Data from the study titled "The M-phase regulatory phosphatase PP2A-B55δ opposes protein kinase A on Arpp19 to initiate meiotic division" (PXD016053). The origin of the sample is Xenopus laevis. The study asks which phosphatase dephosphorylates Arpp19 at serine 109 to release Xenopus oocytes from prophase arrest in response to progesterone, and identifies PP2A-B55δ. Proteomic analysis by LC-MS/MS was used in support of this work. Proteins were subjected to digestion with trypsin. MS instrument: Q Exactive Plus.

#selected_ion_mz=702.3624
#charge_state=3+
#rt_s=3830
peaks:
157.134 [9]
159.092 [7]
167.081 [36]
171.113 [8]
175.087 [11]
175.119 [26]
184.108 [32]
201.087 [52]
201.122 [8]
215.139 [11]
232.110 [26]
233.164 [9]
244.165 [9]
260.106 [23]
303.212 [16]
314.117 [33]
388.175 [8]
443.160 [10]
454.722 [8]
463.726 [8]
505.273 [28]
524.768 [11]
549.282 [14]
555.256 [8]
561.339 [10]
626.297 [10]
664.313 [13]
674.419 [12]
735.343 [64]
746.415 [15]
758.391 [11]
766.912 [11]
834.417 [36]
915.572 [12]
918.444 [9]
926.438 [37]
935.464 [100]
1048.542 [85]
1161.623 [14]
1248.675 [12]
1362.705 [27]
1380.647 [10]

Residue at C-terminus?
Lysine [K].

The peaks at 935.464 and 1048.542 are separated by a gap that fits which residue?
The spacing comes out at 113.078. That corresponds to leucine or isoleucine (L/I), residue mass 113.084.

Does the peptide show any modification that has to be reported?
Modifications to report: none.

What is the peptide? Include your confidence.
QMAEIAVNSILTVADMDRK (secure, 99%)

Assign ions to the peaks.
int. AV 171.11; int. AE 201.09; int. SI 201.12; int. LT 215.14; a2 232.11; b2 260.11; y2 303.21; b3-NH3 314.12; b4-NH3 443.16; y9²⁺ 524.77; y4 549.28; b5-H2O 555.26; b6-H2O 626.30; y5 664.31; y6 735.34; y14-NH3²⁺ 758.39; y14²⁺ 766.91; y7 834.42; y8-NH3 918.44; b9-H2O 926.44; y8 935.46; y9 1048.54; y10 1161.62; y11 1248.68; y12 1362.71

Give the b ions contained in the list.
b2.

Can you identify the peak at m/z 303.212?
m/z 303.212 = y2; the last 2 residues (RK), charge 1+.

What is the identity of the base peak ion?
That's y8 at m/z 935.464, in other words the last 8 residues (TVADMDRK), charge 1+.

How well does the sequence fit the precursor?
Expected m/z 702.3625; deviation -0.1 ppm.